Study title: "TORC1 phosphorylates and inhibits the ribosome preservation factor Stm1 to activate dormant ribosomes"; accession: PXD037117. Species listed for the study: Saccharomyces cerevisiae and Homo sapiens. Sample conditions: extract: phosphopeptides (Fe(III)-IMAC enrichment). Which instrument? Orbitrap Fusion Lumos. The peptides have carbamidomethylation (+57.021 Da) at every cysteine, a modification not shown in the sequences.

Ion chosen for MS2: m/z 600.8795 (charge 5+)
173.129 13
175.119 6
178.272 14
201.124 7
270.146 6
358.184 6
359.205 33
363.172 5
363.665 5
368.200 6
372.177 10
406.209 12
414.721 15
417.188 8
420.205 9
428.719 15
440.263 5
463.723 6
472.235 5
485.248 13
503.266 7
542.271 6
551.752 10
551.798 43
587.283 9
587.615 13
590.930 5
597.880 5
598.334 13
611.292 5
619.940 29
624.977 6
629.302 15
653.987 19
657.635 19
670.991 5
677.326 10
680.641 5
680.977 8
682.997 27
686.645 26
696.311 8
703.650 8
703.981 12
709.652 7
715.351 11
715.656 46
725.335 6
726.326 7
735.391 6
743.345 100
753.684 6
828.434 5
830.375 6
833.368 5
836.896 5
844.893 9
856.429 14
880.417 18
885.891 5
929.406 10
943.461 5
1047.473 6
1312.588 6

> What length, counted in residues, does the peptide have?
It has 28 residues.

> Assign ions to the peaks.
175.12 y1 +R; 359.21 y3 +PS; 696.31 y6 +LGS[Phospho]; 833.37 y7 +H; 417.19 y7^2; 885.89 y15^2; 590.93 y15^3; 929.41 y16^2 +S; 619.94 y16^3; 657.64 y17^3 +L; 686.65 y18^3 +S; 715.66 y19^3 +S; 358.18 b4; 542.27 b6 +PS; 629.30 b7 +S; 743.35 b8 +N; 372.18 b8^2; 856.43 b9 +L; 428.72 b9^2; 943.46 b10 +S; 472.24 b10^2; 485.25 y5-H3PO4; 598.33 y6-H3PO4; 735.39 y7-H3PO4; 368.20 y7-H3PO4^2; 836.90 y15-H3PO4^2; 880.42 y16-H3PO4^2; 611.29 b7-H2O; 725.34 b8-H2O; 726.33 b8-NH3; 363.17 b8-H2O^2; 363.67 b8-NH3^2; 420.21 b9-NH3^2; 463.72 b10-NH3^2; 1312.59 b25-H2O^2; 715.35 a8; 828.43 a9; 173.13 LS-CO internal; 201.12 LS internal

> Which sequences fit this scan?
GGSRPSSNLSSLSNASERDQHHLGS[Phospho]PSR
Match confidence: very strong

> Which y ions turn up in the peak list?
y1, y3, y6, y7, y15, y16, y17, y18 and y19.

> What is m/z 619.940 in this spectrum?
Peak at m/z 619.940, assigned y16^3: the last 16 residues (SNASERDQHHLGSPSR), charge 3+.

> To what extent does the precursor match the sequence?
The mass error is +0.5 ppm, as the calculated m/z is 600.8792.

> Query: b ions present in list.
b4, b6, b7, b8, b9 and b10.